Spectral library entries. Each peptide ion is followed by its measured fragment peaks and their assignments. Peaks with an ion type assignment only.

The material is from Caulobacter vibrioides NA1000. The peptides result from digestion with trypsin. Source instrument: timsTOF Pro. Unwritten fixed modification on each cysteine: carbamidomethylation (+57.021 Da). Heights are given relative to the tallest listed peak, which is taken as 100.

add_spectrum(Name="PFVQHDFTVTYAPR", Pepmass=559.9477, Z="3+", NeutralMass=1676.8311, mass=[272.171, 343.204, 344.194, 472.254, 480.214, 506.271, 536.263, 607.317, 658.822, 706.386, 724.337, 807.435, 843.417, 871.408, 954.445, 954.506, 972.461, 1071.518, 1206.590, 1316.635, 1433.709, 1562.769, 1580.778, 1677.829], height=[4, 11, 4, 5, 4, 44, 5, 100, 5, 43, 37, 22, 18, 19, 39, 14, 25, 9, 13, 10, 14, 4, 21, 16], ion=["y2+", "y3+", "b3+", "b4+", "internal VQHD", "y4+", "b9++", "y5+", "y11-H2O++", "y6+", "b6+", "y7+", "a7+", "b7+", "b8-H2O+", "y8+", "b8+", "b9+", "y10+", "y11-H2O+", "y12+", "y13-H2O+", "y13+", "p+"])
Reliability: very strong, 99%

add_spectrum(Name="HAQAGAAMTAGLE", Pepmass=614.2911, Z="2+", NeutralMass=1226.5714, mass=[318.162, 337.162, 455.714, 490.255, 536.256, 607.294, 710.344, 738.331, 821.368, 839.381, 892.407, 910.423, 949.427, 967.438], height=[44, 6, 15, 8, 26, 87, 10, 68, 56, 80, 71, 19, 22, 100], ion=["y3+", "b3+", "b10++", "y5+", "b6+", "b7+", "a8+", "b8+", "b9-H2O+", "b9+", "b10-H2O+", "b10+", "b11-H2O+", "b11+"])
Reliability: very strong, 99%

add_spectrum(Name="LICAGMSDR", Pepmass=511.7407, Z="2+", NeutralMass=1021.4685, mass=[387.202, 398.651, 508.212, 565.238, 636.277, 779.275, 796.306, 909.389], height=[11, 5, 3, 30, 56, 3, 100, 8], ion=["b3+", "y7++", "y4+", "y5+", "y6+", "y7-NH3+", "y7+", "y8+"])
Reliability: very strong, 99%

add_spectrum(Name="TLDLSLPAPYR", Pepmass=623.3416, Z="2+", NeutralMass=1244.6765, mass=[330.162, 415.252, 418.206, 443.246, 512.271, 530.275, 603.323, 625.347, 643.361, 716.412, 786.417, 803.442, 916.519, 1031.555], height=[22, 6, 4, 3, 16, 4, 100, 9, 5, 20, 3, 54, 12, 24], ion=["b3+", "a4+", "y3-NH3+", "b4+", "b5-H2O+", "b5+", "y5+", "b6-H2O+", "b6+", "y6+", "y7-NH3+", "y7+", "y8+", "y9+"])
Reliability: very strong, 99%

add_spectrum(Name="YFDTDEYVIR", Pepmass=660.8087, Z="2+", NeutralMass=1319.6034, mass=[283.144, 288.208, 311.140, 332.110, 387.270, 426.161, 439.221, 496.735, 550.332, 579.273, 642.240, 679.374, 794.398, 878.425, 895.452, 992.463, 1010.474, 1139.532, 1157.544], height=[22, 2, 7, 3, 5, 11, 2, 2, 10, 5, 2, 19, 17, 1, 33, 5, 100, 7, 20], ion=["a2+", "y2+", "b2+", "internal DTD", "y3+", "b3+", "y7-H2O++", "y8-H2O++", "y4+", "y9++", "b5+", "y5+", "y6+", "y7-NH3+", "y7+", "y8-H2O+", "y8+", "y9-H2O+", "y9+"])
Reliability: very strong, 99%